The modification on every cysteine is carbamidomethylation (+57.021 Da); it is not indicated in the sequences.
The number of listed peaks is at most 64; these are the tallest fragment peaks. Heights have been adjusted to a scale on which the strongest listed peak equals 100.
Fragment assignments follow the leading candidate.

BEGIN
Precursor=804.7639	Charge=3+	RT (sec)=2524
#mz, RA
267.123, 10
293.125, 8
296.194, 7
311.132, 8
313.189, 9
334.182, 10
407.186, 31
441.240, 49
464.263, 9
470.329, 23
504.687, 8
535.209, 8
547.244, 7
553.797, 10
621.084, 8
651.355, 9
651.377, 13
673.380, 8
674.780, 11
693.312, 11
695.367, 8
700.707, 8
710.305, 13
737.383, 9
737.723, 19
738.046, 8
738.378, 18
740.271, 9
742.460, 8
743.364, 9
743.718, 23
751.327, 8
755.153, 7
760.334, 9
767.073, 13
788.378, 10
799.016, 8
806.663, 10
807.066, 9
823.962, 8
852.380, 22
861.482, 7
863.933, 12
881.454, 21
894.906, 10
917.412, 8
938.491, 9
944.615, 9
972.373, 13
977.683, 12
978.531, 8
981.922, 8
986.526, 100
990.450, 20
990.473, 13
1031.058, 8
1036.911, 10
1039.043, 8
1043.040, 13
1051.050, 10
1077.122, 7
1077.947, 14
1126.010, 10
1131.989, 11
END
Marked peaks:
- y16++, 881.454
- y18++ +PL, 986.526
- y19+++ +Q, 700.707
- y21+++ +AQ, 767.073
- b3+ +LAQ, 313.189
- b4+ +Q, 441.240
- b6+ +PL, 651.377
- internal PVH, 334.182
Best hit: LAQQPLPVHQPHSLVSEGFTVK (outside chance, 25%)
Neutral mass: 2411.270 Da

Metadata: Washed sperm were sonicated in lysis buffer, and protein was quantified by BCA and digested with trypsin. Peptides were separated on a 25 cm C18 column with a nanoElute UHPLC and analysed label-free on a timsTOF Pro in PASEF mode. Experimental condition: organism: Macaca fascicularis; material: sperm. Proteolytic enzyme: trypsin. Tandem mass spectra were obtained on timsTOF Pro.